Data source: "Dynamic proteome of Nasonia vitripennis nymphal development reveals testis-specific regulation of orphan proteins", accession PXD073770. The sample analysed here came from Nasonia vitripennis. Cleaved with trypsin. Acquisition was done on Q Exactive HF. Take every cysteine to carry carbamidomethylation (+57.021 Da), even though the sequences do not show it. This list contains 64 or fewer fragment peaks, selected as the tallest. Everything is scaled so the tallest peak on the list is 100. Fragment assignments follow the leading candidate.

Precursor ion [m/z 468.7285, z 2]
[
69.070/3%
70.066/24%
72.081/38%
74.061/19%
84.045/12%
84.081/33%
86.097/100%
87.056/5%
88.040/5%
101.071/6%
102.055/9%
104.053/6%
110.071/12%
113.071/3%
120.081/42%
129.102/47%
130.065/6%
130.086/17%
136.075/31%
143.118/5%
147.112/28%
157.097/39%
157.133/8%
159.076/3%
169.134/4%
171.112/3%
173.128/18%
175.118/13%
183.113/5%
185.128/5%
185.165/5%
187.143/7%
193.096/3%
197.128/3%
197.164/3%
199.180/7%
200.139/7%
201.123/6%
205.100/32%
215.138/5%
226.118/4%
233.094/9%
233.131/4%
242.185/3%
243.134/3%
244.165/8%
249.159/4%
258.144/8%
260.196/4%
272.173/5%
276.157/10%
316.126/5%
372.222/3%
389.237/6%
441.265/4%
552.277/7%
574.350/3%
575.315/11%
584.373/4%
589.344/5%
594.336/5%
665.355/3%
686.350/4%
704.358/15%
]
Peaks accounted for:
ion	m/z
a1	74.061
imm E-18	84.045
imm K-17	84.081
imm L/I	86.097
imm E	102.055
imm M	104.053
y1-18	129.102
y1-17	130.086
y1	147.112
a2	205.100
b2	233.094
y2-18	258.144
y2	276.157
y3	389.237
y4	575.315
y5-18	686.350
y5	704.358
Sequences that fit:
- TMEWIEK (confidence 99%)
PTMs: none
Calculated monoisotopic mass: 935.4423 Da
Share of listed intensity explained: 48%
Bond coverage: 5 of 6
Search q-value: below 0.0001
Measured neutral mass: 935.442 Da